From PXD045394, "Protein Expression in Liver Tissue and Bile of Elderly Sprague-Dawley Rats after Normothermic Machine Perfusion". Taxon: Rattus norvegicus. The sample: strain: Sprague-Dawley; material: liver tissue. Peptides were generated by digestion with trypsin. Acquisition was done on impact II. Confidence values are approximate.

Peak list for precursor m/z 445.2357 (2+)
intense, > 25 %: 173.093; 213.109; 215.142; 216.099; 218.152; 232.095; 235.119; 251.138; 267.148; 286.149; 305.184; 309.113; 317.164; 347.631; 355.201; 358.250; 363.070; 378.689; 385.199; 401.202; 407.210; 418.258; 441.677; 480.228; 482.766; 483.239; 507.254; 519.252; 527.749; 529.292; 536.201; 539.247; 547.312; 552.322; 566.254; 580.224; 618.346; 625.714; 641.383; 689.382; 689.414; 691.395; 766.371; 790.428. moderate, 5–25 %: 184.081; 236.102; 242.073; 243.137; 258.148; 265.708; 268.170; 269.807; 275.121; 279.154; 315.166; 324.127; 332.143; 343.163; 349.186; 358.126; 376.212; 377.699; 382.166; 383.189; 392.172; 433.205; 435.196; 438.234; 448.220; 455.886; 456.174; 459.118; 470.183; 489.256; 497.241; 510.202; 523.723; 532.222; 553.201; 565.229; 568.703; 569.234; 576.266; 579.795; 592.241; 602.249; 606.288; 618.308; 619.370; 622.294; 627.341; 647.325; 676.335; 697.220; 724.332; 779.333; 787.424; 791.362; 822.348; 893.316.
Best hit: EAAAELSAK
Confidence in the match: 0.99
Chemical formula: C37H64N10O15; Backbone bonds with an ion: 6 of 8; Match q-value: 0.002; From protein: Parathymosin (Ptms, P04550); Organism: Rattus norvegicus; Termini: one end was not made by the enzyme; Stretches of unproven order: E1-A2, A8-K9
Marked peaks: a2+ (173.09) | y2+ (218.15) | y3+ (305.18) | a4+ (315.17) | b4+ (343.16) | internal AELS (401.20) | y4+ (418.26) | y5-H2O+ (529.29) | y5+ (547.31) | y6+ (618.35) | y7+ (689.38)